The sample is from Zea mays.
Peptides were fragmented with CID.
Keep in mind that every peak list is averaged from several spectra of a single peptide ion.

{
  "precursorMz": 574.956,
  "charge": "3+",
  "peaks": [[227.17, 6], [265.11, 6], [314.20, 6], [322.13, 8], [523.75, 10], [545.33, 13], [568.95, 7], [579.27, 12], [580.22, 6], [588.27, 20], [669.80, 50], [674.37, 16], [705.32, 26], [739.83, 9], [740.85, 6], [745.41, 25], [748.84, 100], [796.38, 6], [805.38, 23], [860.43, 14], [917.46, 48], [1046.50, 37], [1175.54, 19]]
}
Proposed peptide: LLSAYEEGDAEEIKR (0.99)
PTMs: none | Intensity explained: 96% | Bonds covered: 11 of 14
Explained peaks:
  227.17 b2
  314.20 b3
  322.13 internal SAY
  523.75 y9^2
  545.33 y4
  568.95 prec-18^3
  579.27 y10-18^2
  588.27 y10^2
  669.80 y11^2
  674.37 y5
  705.32 y12^2
  739.83 y13-18^2
  745.41 y6
  748.84 y13^2
  796.38 y14-18^2
  805.38 y14^2
  860.43 y7
  917.46 y8
  1046.50 y9
  1175.54 y10